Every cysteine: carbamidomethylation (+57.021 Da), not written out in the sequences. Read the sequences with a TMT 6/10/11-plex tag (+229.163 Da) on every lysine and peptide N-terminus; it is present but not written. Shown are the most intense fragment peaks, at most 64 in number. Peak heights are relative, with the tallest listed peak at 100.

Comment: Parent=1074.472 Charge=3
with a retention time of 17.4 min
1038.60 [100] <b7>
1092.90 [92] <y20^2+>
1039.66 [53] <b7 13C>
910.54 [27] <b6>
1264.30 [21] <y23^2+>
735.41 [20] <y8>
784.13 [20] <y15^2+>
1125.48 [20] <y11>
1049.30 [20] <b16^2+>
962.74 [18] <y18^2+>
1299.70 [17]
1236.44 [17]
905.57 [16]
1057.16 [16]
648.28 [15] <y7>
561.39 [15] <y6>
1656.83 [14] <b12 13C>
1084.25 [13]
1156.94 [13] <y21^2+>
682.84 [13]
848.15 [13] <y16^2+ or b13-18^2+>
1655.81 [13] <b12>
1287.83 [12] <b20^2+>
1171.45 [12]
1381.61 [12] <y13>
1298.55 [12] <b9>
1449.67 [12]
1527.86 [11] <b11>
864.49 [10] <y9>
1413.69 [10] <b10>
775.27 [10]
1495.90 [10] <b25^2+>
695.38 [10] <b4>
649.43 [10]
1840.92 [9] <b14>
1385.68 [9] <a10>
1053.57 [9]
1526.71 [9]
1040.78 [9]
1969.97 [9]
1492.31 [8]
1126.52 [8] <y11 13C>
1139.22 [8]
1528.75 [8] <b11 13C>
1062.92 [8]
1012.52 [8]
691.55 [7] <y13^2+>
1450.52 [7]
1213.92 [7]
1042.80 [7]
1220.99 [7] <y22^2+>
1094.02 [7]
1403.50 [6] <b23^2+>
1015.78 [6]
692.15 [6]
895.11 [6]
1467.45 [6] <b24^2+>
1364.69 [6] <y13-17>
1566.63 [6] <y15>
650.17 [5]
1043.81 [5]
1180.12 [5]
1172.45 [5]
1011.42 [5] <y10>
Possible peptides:
- QSSYSQQPYN(+0.98)NQGQQQNM(+15.99)ESSGSQGGR | uncertain, 60%
- QSSYSQQPYNN(+0.98)QGQQQNM(+15.99)ESSGSQGGR | outside chance, 15%
- QSSYSQQPYNNQ(+0.98)GQQQNM(+15.99)ESSGSQGGR | outside chance, 10%
- QSSYSQQ(+0.98)PYNNQGQQQNM(+15.99)ESSGSQGGR | outside chance, 5%
Too few site-determining ions to place the modification firmly.
Protein: TATA-binding protein-associated factor 2N (TAF15, Q92804)
Organism: Homo sapiens

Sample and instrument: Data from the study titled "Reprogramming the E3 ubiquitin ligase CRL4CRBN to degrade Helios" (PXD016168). Sample organism: Homo sapiens. Recorded for this sample: run type: fraction series; strain: Jurkat; material: cells; health: T-cell acute lymphoblastic leukemia cell line; time: 4 hours; tmt channels: vehicle (DMSO) x3, ALV1 1 µM, ALV2 1 µM; fraction: 16. The protease here was trypsin. These are CID spectra acquired on Orbitrap Fusion Lumos. The fragment scans are low resolution (about ±0.5 m/z).